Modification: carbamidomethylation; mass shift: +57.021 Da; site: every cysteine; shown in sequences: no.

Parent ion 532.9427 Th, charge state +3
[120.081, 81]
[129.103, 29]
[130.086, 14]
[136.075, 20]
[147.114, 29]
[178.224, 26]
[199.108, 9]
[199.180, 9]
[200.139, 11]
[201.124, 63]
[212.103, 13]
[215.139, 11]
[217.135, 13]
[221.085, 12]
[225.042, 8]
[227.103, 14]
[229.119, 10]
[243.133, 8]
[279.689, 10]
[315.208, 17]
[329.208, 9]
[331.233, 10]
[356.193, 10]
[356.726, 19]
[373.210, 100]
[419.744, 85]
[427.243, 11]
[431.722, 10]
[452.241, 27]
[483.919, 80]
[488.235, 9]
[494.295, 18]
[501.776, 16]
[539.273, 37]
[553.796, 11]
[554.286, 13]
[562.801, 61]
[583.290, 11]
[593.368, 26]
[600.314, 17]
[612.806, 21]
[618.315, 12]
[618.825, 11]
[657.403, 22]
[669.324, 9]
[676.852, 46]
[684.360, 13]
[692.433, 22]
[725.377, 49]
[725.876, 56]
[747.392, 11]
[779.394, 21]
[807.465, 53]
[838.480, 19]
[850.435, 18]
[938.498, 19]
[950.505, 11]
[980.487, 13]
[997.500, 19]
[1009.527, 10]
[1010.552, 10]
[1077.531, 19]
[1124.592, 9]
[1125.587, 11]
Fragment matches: 373.210 (y3+), 120.081 (immonium F), 483.919 (y12+++), 725.876 (y12++ isotope), 725.377 (y12++), 676.852 (y11++), 147.114 (y1+), 129.103 (y1-H2O+), 612.806 (b10++), 779.394 (y6+), 136.075 (immonium Y), 997.500 (y8+), 850.435 (y7+), 600.314 (b5+), 130.086 (y1-NH3+), 554.286 (y9-H2O++), 217.135 (a2+), 980.487 (y8-NH3+), 747.392 (b6+), 583.290 (b5-NH3+), 356.193 (internal NLQ), 488.235 (y4+)
Top hit: FPNLQFAYKDPEK
Posterior probability: 99%
Next best: -
PTMs: none; Theoretical neutral mass: 1595.7984 Da; Share of listed intensity explained: 46%; Source protein: Structural maintenance of chromosomes protein 2 (Smc2, Q8CG48); Position in protein: 503-515; Protein's organism: Mus musculus; Precursor neutral mass: 1595.806 Da; Order not fixed by the main ion series: N3-Q5, Y8-K9, P11-E12

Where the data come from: The sample was taken from Mus musculus. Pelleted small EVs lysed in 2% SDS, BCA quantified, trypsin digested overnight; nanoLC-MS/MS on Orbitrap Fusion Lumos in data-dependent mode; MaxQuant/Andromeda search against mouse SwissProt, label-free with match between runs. Sample details: strain: MIN6; material: small extracellular vesicles from beta cells. Proteins were digested with trypsin. The instrument was Orbitrap Fusion Lumos, and the fragmentation method was HCD.